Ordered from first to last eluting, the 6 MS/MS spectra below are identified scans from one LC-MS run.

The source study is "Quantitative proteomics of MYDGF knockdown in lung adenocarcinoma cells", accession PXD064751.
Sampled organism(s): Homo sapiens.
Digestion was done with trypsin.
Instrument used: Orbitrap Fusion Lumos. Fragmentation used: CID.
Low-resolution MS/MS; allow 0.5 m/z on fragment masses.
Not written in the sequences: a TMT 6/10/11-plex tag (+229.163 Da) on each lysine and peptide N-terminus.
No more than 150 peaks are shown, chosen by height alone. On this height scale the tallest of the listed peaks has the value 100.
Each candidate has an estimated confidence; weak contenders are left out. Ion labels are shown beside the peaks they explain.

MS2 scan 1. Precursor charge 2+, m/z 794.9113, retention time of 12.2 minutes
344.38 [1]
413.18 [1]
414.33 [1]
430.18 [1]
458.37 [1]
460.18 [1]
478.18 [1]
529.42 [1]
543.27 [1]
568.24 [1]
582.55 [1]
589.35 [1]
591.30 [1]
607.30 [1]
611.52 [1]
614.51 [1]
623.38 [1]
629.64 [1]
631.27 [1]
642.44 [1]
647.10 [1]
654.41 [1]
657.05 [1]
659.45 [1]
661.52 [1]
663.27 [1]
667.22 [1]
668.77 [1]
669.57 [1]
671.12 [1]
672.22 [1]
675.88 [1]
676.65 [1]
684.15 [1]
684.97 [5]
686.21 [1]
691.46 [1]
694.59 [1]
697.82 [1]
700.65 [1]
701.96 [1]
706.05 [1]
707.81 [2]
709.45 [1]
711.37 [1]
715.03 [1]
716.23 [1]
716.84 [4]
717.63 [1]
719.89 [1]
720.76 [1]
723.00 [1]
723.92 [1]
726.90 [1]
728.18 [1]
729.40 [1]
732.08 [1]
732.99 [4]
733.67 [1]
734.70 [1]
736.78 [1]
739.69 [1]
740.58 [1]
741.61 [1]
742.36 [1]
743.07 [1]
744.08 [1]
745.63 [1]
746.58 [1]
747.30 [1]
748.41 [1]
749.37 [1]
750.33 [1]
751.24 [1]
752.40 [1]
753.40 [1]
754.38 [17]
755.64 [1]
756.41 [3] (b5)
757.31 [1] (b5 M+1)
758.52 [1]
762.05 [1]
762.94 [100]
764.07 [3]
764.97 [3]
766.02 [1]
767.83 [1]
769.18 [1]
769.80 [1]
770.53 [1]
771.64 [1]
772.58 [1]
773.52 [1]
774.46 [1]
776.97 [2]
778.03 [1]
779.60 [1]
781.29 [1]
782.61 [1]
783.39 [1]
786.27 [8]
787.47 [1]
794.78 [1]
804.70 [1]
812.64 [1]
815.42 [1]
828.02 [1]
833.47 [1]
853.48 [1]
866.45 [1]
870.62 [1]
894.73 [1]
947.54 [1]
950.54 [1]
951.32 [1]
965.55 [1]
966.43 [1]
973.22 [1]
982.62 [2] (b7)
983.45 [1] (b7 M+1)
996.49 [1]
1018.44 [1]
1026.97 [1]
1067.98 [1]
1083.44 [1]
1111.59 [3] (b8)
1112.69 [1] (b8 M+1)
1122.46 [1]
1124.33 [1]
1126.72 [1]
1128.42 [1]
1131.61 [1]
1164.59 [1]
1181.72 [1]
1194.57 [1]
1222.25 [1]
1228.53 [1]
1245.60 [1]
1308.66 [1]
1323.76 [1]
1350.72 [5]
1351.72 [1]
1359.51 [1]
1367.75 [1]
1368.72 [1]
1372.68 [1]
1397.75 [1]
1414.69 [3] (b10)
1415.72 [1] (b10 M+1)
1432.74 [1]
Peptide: NNALNPEEM[Oxidation]RR [fairly confident, 90%]

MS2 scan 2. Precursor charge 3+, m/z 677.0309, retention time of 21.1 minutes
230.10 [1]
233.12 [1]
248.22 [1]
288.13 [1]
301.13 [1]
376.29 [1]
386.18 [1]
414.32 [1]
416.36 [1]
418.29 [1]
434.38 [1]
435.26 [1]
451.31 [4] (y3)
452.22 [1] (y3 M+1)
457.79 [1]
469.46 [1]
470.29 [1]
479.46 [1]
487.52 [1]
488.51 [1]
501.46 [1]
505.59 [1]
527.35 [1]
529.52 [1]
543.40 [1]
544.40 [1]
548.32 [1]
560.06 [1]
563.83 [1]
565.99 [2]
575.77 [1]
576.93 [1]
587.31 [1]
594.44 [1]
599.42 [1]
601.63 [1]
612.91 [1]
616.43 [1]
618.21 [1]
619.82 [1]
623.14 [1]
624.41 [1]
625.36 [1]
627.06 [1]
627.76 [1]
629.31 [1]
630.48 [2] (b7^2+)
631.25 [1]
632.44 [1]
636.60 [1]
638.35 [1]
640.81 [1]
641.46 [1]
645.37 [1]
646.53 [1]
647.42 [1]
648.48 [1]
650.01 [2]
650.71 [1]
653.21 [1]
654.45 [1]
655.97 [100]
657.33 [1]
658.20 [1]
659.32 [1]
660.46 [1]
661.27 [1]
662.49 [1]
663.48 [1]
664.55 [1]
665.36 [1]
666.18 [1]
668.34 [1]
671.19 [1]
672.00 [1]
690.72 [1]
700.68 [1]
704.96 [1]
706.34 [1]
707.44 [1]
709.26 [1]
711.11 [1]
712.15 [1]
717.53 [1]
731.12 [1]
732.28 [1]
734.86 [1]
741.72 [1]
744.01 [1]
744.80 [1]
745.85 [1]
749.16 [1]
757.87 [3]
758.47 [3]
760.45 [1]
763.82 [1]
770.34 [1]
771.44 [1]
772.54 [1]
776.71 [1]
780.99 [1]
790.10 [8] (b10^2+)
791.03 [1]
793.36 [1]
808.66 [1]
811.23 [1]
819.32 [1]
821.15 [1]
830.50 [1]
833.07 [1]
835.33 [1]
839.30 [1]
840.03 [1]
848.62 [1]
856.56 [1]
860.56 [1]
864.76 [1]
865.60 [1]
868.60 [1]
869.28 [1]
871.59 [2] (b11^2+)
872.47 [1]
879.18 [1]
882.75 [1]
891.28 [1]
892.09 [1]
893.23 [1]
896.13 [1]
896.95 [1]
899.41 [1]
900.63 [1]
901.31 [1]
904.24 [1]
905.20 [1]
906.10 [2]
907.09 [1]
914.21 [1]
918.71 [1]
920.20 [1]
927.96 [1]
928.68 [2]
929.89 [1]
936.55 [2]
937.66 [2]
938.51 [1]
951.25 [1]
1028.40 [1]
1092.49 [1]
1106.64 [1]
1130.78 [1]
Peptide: AIETKEEM[Oxidation]GDYIR [fairly confident, 90%]

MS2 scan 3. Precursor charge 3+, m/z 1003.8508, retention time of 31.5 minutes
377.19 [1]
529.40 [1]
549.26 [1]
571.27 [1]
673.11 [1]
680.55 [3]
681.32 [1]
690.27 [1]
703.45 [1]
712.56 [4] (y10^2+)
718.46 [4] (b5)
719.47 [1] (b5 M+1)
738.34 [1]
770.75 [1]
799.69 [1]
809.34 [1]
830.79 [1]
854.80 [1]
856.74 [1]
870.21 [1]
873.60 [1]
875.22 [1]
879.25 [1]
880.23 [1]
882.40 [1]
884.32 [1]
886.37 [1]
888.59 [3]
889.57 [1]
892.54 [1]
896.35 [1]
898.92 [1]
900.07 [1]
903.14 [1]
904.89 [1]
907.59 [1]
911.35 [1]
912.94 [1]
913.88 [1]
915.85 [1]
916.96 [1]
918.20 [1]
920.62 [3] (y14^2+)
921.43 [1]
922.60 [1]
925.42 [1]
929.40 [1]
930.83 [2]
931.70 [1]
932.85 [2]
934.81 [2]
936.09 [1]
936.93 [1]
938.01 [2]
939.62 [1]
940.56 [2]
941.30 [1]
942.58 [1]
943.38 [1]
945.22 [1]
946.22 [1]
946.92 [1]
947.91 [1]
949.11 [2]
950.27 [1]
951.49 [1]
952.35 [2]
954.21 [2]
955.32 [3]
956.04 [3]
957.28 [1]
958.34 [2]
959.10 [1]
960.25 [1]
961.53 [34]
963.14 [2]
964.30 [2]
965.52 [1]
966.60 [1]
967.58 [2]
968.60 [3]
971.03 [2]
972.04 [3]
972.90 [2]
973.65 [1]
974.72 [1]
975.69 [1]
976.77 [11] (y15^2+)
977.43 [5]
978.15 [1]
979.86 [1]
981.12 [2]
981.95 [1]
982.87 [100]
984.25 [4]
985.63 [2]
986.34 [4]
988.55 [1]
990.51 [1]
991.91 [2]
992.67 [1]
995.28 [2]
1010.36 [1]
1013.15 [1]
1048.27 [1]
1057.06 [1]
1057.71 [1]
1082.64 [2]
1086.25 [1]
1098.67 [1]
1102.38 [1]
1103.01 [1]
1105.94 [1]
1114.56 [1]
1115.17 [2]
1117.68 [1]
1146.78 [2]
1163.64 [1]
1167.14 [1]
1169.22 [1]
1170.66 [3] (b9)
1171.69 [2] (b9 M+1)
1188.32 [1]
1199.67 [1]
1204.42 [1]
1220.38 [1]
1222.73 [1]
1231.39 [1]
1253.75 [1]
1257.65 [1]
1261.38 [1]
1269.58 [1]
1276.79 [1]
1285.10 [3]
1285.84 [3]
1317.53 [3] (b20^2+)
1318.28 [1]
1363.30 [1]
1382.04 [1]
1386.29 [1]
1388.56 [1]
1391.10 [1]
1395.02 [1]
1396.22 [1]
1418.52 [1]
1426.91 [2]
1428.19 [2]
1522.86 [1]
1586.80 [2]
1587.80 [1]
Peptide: GGNLFPNQLPGM[Oxidation]DM[Oxidation]IKQEGDTTR [fairly confident, 90%]

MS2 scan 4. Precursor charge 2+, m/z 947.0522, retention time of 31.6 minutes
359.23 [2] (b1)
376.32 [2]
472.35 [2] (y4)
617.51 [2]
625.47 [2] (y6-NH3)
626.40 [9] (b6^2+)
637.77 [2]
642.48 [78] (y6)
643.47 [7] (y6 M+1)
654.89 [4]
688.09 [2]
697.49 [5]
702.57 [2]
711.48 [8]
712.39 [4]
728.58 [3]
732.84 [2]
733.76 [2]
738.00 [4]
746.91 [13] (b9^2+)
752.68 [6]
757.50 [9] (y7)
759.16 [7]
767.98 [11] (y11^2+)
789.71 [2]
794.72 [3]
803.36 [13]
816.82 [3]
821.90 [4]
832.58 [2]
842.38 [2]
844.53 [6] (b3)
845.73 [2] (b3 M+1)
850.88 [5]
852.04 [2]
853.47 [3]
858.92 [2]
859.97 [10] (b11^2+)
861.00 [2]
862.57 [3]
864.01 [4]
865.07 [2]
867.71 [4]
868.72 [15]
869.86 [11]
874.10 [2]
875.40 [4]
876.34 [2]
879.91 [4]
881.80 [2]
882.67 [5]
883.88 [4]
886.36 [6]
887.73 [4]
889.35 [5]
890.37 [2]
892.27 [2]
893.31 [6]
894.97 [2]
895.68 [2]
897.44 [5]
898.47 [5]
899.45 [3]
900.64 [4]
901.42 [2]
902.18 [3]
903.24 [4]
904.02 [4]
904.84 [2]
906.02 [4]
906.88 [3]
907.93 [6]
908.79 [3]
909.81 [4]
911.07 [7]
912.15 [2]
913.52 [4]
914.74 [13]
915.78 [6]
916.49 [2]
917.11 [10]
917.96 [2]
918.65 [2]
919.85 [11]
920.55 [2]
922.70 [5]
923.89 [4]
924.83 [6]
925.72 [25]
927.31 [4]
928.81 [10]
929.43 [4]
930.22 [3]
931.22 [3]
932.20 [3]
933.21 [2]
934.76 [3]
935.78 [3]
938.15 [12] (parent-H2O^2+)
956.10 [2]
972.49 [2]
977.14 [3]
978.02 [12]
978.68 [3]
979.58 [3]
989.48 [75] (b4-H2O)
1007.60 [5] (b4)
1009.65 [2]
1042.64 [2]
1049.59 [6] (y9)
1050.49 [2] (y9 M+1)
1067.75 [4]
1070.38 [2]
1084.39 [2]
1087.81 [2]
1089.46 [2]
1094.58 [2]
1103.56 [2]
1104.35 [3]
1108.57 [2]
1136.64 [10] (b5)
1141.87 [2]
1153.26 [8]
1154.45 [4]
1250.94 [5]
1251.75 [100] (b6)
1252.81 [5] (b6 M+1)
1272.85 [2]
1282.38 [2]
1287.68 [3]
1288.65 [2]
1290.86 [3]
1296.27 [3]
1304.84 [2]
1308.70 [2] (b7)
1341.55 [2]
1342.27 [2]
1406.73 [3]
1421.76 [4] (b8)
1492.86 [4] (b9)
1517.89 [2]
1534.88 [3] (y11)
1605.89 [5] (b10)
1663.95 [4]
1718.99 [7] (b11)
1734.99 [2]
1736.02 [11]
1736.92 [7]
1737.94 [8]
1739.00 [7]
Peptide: EQKYEDGIALLR [confident, 99%]

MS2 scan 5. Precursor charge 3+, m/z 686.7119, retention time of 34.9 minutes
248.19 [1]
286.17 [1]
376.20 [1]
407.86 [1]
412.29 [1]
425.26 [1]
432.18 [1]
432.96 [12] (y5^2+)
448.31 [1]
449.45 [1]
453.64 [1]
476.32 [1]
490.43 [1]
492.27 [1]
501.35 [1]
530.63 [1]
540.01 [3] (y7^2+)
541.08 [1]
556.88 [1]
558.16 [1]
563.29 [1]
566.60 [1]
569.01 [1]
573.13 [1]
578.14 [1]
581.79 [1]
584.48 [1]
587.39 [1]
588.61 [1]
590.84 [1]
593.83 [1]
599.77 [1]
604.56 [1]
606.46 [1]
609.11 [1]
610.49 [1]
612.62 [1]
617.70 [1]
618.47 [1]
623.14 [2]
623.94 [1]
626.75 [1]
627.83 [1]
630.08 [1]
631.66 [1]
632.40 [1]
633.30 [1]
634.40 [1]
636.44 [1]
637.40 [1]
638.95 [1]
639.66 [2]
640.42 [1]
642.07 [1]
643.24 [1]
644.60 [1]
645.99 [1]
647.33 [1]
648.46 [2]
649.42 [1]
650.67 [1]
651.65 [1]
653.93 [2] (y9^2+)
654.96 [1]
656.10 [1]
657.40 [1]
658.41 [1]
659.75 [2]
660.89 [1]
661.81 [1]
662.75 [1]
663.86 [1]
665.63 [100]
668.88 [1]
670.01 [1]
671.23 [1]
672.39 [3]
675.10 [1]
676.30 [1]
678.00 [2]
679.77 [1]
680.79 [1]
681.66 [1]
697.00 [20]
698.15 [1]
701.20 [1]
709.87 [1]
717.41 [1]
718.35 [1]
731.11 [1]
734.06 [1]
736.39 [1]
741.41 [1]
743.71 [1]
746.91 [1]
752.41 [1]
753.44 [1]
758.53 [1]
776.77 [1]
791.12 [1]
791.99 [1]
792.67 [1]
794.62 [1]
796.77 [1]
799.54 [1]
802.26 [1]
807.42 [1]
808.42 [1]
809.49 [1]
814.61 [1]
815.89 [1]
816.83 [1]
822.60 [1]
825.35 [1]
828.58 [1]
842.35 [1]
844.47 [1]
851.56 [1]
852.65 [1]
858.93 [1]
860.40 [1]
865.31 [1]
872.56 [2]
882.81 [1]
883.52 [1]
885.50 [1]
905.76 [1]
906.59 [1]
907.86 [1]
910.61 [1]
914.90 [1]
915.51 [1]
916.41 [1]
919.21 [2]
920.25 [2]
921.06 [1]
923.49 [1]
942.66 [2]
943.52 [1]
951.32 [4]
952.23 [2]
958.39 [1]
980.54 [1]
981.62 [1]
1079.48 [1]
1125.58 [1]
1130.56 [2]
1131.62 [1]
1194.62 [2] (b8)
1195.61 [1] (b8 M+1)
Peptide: FVM[Oxidation]EVEVDGQKFR [fairly confident, 90%]

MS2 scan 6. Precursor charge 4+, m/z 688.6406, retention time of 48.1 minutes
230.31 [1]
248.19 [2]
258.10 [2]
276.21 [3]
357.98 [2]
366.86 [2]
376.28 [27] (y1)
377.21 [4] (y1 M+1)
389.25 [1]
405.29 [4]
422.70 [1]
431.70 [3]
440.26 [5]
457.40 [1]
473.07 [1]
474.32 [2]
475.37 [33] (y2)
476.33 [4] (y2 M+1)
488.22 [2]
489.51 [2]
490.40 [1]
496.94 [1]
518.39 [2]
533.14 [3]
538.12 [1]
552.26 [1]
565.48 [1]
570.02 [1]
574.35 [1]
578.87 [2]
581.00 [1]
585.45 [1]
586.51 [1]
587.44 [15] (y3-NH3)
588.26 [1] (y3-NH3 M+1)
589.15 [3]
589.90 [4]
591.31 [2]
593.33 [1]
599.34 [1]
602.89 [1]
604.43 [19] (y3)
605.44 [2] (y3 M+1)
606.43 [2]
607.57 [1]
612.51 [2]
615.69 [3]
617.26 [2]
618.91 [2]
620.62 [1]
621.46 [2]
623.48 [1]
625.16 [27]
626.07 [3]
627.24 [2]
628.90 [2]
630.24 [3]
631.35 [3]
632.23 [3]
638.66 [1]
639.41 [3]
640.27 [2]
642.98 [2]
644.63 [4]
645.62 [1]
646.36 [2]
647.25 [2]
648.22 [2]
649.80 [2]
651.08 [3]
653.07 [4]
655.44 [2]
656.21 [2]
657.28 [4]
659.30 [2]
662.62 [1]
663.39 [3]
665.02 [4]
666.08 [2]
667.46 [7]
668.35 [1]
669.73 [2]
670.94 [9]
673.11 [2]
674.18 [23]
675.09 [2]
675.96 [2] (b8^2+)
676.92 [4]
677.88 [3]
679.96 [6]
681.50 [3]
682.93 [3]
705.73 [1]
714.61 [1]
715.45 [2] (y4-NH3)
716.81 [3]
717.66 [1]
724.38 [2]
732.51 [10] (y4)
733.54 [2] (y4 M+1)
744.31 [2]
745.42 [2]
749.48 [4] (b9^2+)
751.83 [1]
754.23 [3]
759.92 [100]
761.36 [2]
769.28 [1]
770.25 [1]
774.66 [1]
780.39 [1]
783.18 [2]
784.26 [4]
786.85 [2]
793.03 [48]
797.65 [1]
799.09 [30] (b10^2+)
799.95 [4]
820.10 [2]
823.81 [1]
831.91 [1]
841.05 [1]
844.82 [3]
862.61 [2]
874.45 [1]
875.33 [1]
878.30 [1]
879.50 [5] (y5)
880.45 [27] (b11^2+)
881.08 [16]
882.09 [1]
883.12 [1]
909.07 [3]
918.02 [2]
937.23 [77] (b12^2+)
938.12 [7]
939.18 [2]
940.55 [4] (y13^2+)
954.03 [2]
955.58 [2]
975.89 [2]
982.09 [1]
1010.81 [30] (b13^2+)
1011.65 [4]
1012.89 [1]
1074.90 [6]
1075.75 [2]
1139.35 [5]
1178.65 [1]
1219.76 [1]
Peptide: DGKISFDEFVYIFQEVK [confident, 99%]